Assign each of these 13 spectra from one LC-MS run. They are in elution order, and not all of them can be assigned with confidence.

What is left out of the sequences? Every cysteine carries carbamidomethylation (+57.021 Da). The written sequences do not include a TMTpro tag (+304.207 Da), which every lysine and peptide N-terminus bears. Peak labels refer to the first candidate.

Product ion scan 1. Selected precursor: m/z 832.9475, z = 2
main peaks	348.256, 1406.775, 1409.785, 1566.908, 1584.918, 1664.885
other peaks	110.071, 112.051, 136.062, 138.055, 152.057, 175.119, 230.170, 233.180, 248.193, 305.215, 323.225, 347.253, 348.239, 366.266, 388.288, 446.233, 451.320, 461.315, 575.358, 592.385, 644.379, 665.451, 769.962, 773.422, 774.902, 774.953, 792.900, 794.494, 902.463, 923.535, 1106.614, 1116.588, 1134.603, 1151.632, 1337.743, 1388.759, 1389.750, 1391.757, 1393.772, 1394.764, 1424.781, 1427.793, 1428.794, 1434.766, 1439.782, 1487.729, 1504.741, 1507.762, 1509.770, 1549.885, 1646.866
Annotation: 451.320: y1 +K | 665.451: y3 +TL | 794.494: y4 +E | 923.535: y5 +E | 461.315: b1 +R | 575.358: b2 +N | 644.379: b3-H3PO4 | 773.422: b4-H3PO4 | 902.463: b5-H3PO4 | 1116.588: b7-H3PO4 | 1664.885: precursor | 305.215: intact tag
Sequences that fit:
  RNS[+79.9663]EETLK | very likely, 90%
Modified residues: phosphorylation on S3
Monoisotopic mass: 1663.8791 Da
Share of listed intensity explained: 13%

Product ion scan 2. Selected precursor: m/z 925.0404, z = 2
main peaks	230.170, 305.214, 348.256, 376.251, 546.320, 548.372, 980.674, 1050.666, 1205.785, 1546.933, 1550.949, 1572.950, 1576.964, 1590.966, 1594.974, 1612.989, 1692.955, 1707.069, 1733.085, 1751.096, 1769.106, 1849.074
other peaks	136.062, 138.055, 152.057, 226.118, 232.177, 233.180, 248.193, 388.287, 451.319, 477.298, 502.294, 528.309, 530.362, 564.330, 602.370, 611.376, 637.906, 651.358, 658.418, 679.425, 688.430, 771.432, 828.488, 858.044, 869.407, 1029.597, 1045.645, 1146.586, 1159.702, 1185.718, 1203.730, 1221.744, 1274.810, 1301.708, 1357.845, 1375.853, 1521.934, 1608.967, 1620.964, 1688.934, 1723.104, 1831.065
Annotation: 451.319: y1 +K | 548.372: y2 +P | 980.674: y3 +K | 1205.785: y5 +PQ | 376.251: b1 +A | 477.298: b2 +T | 869.407: b5 +S[+79.9663]PQ | 1301.708: b6 +K | 651.358: b6^2 | 530.362: y2-H2O | 1274.810: y6-H3PO4 | 637.906: y6-H3PO4^2 | 1375.853: y7-H3PO4 | 688.430: y7-H3PO4^2 | 546.320: b3-H3PO4 | 771.432: b5-H3PO4 | 1203.730: b6-H3PO4 | 602.370: b6-H3PO4^2 | 348.256: a1 | 1849.074: precursor | 658.418: int PQK | 305.214: intact tag
Sequences that fit:
  ATS[+79.9663]PQKPK | near certain, 99%
Modified residues: phosphorylation on S3
Monoisotopic mass: 1848.0692 Da
Share of listed intensity explained: 35%

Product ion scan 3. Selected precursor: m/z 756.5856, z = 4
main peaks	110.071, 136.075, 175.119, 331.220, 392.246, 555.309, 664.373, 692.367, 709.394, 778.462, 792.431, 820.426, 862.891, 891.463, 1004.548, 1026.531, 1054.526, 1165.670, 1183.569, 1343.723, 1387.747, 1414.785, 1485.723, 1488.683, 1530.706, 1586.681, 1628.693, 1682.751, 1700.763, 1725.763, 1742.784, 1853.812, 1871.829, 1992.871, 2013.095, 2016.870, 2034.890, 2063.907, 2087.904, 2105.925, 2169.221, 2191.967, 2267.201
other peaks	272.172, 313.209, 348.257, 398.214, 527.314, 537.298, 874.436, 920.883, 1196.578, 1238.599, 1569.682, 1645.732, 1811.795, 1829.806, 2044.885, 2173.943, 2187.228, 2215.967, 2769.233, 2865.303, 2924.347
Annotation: 175.119: y1 +R | 331.220: y2 +R | 1628.693: y12 | 920.883: y14^2 +PD | 392.246: b1 +S | 555.309: b2 +Y | 692.367: b3 +H | 820.426: b4 +Q | 891.463: b5 +A | 1054.526: b6 +Y | 1183.569: b7 +E | 313.209: y2-H2O | 1238.599: y10-H3PO4 | 1530.706: y12-H3PO4 | 1645.732: y13-H3PO4 | 1742.784: y14-H3PO4 | 1871.829: y15-H3PO4 | 2034.890: y16-H3PO4 | 2105.925: y17-H3PO4 | 537.298: b2-H2O | 874.436: b5-NH3 | 527.314: a2 | 664.373: a3 | 792.431: a4 | 1026.531: a6 | 110.071: imm. H | 136.075: imm. Y
Sequences that fit:
  SYHQAYEPDYEGRYSPS[+79.9663]YDRR | toss-up, 55%
  SYHQAYEPDYEGRYS[+79.9663]PSYDRR | toss-up, 45%

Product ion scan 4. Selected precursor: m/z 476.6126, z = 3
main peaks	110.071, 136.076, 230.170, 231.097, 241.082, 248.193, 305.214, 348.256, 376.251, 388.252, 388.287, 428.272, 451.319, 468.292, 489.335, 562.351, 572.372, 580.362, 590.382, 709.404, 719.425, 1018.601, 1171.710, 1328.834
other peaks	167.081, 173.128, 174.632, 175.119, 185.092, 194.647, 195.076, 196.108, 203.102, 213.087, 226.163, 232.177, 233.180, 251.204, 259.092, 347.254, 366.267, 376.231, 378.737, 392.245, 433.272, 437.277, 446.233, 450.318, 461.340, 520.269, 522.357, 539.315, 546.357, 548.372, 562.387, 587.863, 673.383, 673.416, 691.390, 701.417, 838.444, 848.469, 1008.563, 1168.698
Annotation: 451.319: y1 +K | 226.163: y1^2 | 580.362: y2 +E | 709.404: y3 +E | 838.444: y4 +E | 376.251: b1 +A | 489.335: b2 +I | 590.382: b3 +T | 719.425: b4 +E | 848.469: b5 +E | 562.351: y2-H2O | 691.390: y3-H2O | 572.372: b3-H2O | 701.417: b4-H2O | 348.256: a1 | 461.340: a2 | 562.387: a3 | 203.102: int TE-CO | 213.087: int TE-H2O | 231.097: int TE | 241.082: int EE-H2O | 259.092: int EE | 305.214: intact tag
Sequences that fit:
  AITEEEK | near certain, 99%
Modified residues: only the fixed ones
Monoisotopic mass: 1426.8165 Da
Share of listed intensity explained: 65%

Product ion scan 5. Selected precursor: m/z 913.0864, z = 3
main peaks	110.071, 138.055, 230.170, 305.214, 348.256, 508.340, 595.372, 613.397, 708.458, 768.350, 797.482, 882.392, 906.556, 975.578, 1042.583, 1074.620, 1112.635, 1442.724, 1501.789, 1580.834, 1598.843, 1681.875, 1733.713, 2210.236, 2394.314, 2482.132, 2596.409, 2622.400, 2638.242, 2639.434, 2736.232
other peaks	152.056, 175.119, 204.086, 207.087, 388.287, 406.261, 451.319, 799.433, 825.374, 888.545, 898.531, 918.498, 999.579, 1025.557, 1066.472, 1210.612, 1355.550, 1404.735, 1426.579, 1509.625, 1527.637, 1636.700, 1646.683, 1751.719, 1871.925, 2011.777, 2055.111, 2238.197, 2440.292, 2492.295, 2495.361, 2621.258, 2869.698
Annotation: 451.319: y1 +K | 508.340: y2 +G | 595.372: y3 +S | 708.458: y4 +I | 906.556: y6 +PT | 1210.612: y8 +HS[+79.9663] | 406.261: b1 +T | 768.350: b4 +CSD | 825.374: b5 +G | 882.392: b6 +G | 1066.472: b8 +PS | 1355.550: b10 +CE | 1426.579: b11 +A | 1527.637: b12 +T | 888.545: y6-H2O | 975.578: y7-H3PO4 | 1112.635: y8-H3PO4 | 1871.925: y16-H3PO4 | 1509.625: b12-H2O | 1646.683: b13-H2O | 1733.713: b14-H3PO4 | 2011.777: b16-H2O | 110.071: imm. H | 305.214: intact tag
Sequences that fit:
  TCSDGGPSCEATHS[+79.9663]PTISGK | near certain, 99%
Modified residues: phosphorylation on S14
Monoisotopic mass: 2736.2381 Da
Share of listed intensity explained: 36%

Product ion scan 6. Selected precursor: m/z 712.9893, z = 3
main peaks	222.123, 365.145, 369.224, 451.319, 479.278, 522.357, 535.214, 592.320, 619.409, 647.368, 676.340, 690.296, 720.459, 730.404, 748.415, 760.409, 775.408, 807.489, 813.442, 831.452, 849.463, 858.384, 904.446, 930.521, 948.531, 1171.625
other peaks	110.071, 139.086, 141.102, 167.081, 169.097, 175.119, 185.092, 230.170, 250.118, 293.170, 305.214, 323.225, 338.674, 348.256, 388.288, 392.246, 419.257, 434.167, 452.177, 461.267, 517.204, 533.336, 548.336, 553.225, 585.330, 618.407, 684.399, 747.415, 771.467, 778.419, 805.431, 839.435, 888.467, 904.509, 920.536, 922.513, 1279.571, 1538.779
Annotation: 175.119: y1 +R | 369.224: y3 +PP | 690.296: y6 +PGS[+79.9663] | 858.384: y8 +PA | 419.257: b2 +GG | 676.340: b4 +PC | 775.408: b5 +V | 904.446: b6 +E | 1279.571: b10 | 592.320: y6-H3PO4 | 760.409: y8-H3PO4 | 831.452: y9-H3PO4 | 888.467: y10-H3PO4 | 747.415: a5 | 305.214: intact tag
Sequences that fit:
  GGPCVESCGAPAPGS[+79.9663]PPR | near certain, 99%
Modified residues: phosphorylation on S15
Monoisotopic mass: 2135.9454 Da
Share of listed intensity explained: 27%

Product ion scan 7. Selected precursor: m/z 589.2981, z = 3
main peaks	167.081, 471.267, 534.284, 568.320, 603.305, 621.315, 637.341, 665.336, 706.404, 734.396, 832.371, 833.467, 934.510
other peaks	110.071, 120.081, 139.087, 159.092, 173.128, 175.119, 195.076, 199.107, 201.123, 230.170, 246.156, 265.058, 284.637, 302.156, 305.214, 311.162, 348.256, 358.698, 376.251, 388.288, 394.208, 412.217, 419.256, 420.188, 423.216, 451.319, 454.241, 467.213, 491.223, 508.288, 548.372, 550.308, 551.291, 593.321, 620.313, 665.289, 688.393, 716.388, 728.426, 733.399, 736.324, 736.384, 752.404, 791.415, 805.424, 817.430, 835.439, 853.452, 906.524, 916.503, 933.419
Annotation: 175.119: y1 +R | 246.156: y2 +A | 471.267: y4 +PQ | 568.320: y5 +P | 832.371: y7 +PS[+79.9663] | 933.419: y8 +T | 467.213: y8^2 | 419.256: b1 +N | 534.284: b2 +D | 621.315: b3 +S | 734.396: b4 +I | 833.467: b5 +V | 934.510: b6 +T | 454.241: y4-NH3 | 551.291: y5-NH3 | 637.341: y6-H3PO4 | 835.439: y8-H3PO4 | 603.305: b3-H2O | 716.388: b4-H2O | 916.503: b6-H2O | 593.321: a3 | 706.404: a4 | 906.524: a6 | 173.128: int SI-CO | 199.107: int TP | 201.123: int SI | 265.058: int PS[+79.9663] | 394.208: int PPQA | 305.214: intact tag
Sequences that fit:
  NDSIVTPS[+79.9663]PPQAR | very likely, 90%
  NDSIVT[+79.9663]PSPPQAR | long shot, 10%
Modified residues: phosphorylation on S8
Monoisotopic mass: 1764.8732 Da
Share of listed intensity explained: 75%

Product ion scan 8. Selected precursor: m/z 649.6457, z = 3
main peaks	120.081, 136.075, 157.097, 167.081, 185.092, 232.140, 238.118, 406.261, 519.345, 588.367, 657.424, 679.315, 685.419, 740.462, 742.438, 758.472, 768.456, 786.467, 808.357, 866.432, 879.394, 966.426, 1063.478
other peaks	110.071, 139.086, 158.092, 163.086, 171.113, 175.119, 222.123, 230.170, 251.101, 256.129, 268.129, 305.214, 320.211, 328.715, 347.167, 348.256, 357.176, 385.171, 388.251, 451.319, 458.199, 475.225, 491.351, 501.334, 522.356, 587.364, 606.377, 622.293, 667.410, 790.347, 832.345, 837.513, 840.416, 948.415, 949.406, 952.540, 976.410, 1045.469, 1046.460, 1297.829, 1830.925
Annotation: 175.119: y1 +R | 232.140: y2 +G | 347.167: y3 +D | 475.225: y4 +Q | 238.118: y4^2 | 622.293: y5 +F | 679.315: y6 +G | 808.357: y7 +E | 879.394: y8 +A | 966.426: y9 +S | 1063.478: y10 +P | 406.261: b1 +T | 519.345: b2 +L | 158.092: y1-NH3 | 458.199: y4-NH3 | 790.347: y7-H2O | 948.415: y9-H2O | 949.406: y9-NH3 | 1045.469: y10-H2O | 1046.460: y10-NH3 | 501.334: b2-H2O | 588.367: b3-H3PO4 | 685.419: b4-H3PO4 | 786.467: b5-H3PO4 | 866.432: b5-H2O | 491.351: a2 | 157.097: int PS-CO | 167.081: int PS-H2O | 185.092: int PS | 256.129: int PSA | 357.176: int TPSA | 385.171: int PSAE | 120.081: imm. F | 305.214: intact tag
Sequences that fit:
  TLS[+79.9663]PTPSAEGFQDGR | very likely, 90%
  TLSPT[+79.9663]PSAEGFQDGR | long shot, 5%
Modified residues: phosphorylation on S3
Monoisotopic mass: 1945.9107 Da
Share of listed intensity explained: 69%

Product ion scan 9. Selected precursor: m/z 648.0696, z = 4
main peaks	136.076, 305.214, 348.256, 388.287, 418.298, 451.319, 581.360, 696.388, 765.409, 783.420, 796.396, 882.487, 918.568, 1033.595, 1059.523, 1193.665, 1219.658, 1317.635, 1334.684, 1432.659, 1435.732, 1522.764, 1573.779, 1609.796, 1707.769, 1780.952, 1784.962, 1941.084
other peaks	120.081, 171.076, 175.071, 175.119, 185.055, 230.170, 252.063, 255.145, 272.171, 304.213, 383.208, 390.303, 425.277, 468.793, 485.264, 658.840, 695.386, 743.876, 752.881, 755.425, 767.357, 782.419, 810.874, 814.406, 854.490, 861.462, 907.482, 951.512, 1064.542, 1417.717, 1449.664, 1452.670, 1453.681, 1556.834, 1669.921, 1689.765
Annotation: 451.319: y1 +K | 304.213: y2^2 +R | 425.277: y4^2 +LE | 1317.635: y8 | 1432.659: y9 +D | 767.357: y10^2 +T | 810.874: y11^2 +S | 1707.769: y12 +S | 418.298: b1 +L | 581.360: b2 +Y | 696.388: b3 +D | 783.420: b4 +S | 882.487: b5 +V | 918.568: y5-H3PO4 | 1033.595: y6-H3PO4 | 1219.658: y8-H3PO4 | 1334.684: y9-H3PO4 | 1435.732: y10-H3PO4 | 1522.764: y11-H3PO4 | 1609.796: y12-H3PO4 | 1689.765: y12-H2O | 765.409: b4-H2O | 951.512: b6-H2O | 390.303: a1 | 755.425: a4 | 854.490: a5 | 175.071: int SS | 136.076: imm. Y | 305.214: intact tag
Sequences that fit:
  LYDSVSSTDGEDS[+79.9663]LERK | near certain, 99%
Modified residues: phosphorylation on S13
Monoisotopic mass: 2588.2504 Da
Share of listed intensity explained: 63%

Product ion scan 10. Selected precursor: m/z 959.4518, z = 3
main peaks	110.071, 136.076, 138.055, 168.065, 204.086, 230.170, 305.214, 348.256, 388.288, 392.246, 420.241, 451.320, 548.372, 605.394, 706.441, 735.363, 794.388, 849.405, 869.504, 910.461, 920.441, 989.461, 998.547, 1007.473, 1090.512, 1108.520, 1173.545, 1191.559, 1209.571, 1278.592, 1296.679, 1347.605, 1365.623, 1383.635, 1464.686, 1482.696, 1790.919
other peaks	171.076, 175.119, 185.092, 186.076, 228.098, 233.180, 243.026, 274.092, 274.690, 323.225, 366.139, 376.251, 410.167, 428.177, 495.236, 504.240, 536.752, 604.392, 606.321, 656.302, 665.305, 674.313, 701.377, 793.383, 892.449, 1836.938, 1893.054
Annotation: 451.320: y1 +K | 548.372: y2 +P | 274.690: y2^2 | 605.394: y3 +G | 706.441: y4 +T | 869.504: y5 +Y | 998.547: y6 +E | 420.241: b1 +D | 606.321: b2 +W | 735.363: b3 +E | 849.405: b4 +N | 920.441: b5 +A | 1007.473: b6 +S | 1108.520: b7 +T | 1209.571: b8 +T | 1383.635: b10 +SS | 1482.696: b11 +V | 1296.679: y10-H3PO4 | 989.461: b6-H2O | 1090.512: b7-H2O | 1191.559: b8-H2O | 1278.592: b9-H2O | 1365.623: b10-H2O | 1464.686: b11-H2O | 392.246: a1 | 892.449: a5 | 136.076: imm. Y | 305.214: intact tag
Sequences that fit:
  DWENASTTSSVAS[+79.9663]GTEYTGPK | likely, 80%
  DWENASTTSSVASGT[+79.9663]EYTGPK | long shot, 20%

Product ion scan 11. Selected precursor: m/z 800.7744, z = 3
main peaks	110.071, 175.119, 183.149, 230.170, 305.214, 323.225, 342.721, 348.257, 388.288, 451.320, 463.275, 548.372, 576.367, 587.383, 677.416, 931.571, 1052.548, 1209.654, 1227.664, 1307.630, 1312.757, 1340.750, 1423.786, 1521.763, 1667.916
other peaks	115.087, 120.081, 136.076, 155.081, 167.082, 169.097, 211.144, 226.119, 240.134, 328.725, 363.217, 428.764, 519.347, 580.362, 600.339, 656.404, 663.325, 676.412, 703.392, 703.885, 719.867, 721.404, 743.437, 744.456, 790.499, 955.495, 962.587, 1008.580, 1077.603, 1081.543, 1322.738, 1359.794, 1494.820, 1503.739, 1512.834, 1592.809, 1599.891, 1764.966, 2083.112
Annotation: 451.320: y1 +K | 580.362: y2 +E | 677.416: y3 +P | 790.499: y4 +I | 962.587: y6 +TA | 519.347: b2 +LT | 656.404: b3 +H | 743.437: b4 +S | 428.764: b5^2 +L | 663.325: b9^2 | 719.867: b10^2 +I | 363.217: b4-H2O^2 | 463.275: b6-H3PO4^2 | 1227.664: b9-H3PO4 | 1307.630: b9-H2O | 1340.750: b10-H3PO4 | 1521.763: b11-H2O | 721.404: b11-H3PO4^2 | 1512.834: b12-H3PO4 | 1592.809: b12-H2O | 183.149: int IP-CO | 211.144: int IP | 110.071: imm. H | 305.214: intact tag
Sequences that fit:
  LTHSLS[+79.9663]TSNITAIPEK | very likely, 90%
  LTHS[+79.9663]LSTSNITAIPEK | long shot, 5%
Modified residues: phosphorylation on S6
Monoisotopic mass: 2399.2958 Da
Share of listed intensity explained: 47%

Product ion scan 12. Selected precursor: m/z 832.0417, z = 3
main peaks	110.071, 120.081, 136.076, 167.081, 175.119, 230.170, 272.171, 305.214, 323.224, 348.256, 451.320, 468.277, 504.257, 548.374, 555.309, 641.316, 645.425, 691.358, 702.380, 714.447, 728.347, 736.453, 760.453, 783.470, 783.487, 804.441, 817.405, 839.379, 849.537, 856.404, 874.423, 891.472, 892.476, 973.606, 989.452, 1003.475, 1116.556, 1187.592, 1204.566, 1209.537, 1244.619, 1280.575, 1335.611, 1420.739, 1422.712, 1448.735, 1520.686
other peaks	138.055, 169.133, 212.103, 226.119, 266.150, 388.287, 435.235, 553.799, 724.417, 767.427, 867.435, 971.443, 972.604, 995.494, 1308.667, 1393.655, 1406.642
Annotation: 175.119: y1 +R | 272.171: y2 +P | 435.235: y3 +Y | 468.277: b1 +Y | 555.309: b2 +S | 702.380: b3 +F | 817.405: b4 +D | 874.423: b5 +G | 989.452: b6 +D | 1209.537: b8 +YG | 1280.575: b9 +A | 1393.655: b10 +L | 504.257: y4-H3PO4 | 641.316: y5-H3PO4 | 728.347: y6-H3PO4 | 1003.475: y8-H3PO4 | 1116.556: y9-H3PO4 | 1187.592: y10-H3PO4 | 1244.619: y11-H3PO4 | 971.443: b6-H2O | 110.071: imm. H | 120.081: imm. F | 136.076: imm. Y | 305.214: intact tag
Sequences that fit:
  YSFDGDYGALFQSHS[+79.9663]YPR | near certain, 98%
Modified residues: phosphorylation on S15
Monoisotopic mass: 2493.0963 Da
Share of listed intensity explained: 50%

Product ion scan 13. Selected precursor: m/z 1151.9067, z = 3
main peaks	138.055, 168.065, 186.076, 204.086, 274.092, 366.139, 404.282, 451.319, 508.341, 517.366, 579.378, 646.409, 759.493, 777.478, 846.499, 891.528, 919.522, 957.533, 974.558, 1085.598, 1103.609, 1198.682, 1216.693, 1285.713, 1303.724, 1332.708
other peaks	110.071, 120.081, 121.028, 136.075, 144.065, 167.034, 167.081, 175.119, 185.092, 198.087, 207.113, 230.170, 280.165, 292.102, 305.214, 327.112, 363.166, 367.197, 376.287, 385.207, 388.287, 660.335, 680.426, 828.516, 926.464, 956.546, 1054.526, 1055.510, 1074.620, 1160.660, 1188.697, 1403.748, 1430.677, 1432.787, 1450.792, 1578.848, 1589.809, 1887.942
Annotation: 451.319: y1 +K | 508.341: y2 +G | 579.378: y3 +A | 680.426: y4 +T | 777.478: y5 +P | 1430.677: y11 | 404.282: b1 +V | 517.366: b2 +L | 646.409: b3 +E | 759.493: b4 +L | 919.522: b5 +C | 1103.609: b7 +PS | 1216.693: b8 +I | 1303.724: b9 +S | 1450.792: b10 +F | 1578.848: b11 +Q | 846.499: y6-H3PO4 | 926.464: y6-H2O | 974.558: y7-H3PO4 | 1054.526: y7-H2O | 1055.510: y7-NH3 | 1160.660: y9-H3PO4 | 1332.708: y11-H3PO4 | 1403.748: y12-H3PO4 | 1589.809: y14-H3PO4 | 1085.598: b7-H2O | 1198.682: b8-H2O | 1285.713: b9-H2O | 1432.787: b10-H2O | 376.287: a1 | 891.528: a5 | 1188.697: a8 | 167.081: int PS-H2O | 185.092: int PS | 363.166: int SFQ | 385.207: int PSIS | 660.335: int PSISFQ | 120.081: imm. F | 305.214: intact tag
Sequences that fit:
  VLELCPSISFQSTGEAGDSVQS[+79.9663]PTAGK | near certain, 99%
Modified residues: phosphorylation on S22
Monoisotopic mass: 3452.7032 Da
Share of listed intensity explained: 73%

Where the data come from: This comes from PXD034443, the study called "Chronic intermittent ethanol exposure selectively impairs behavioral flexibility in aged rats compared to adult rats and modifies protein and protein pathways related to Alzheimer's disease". The sample was prepared from Rattus norvegicus. Digested with trypsin. Note that the instrument was Q Exactive HF.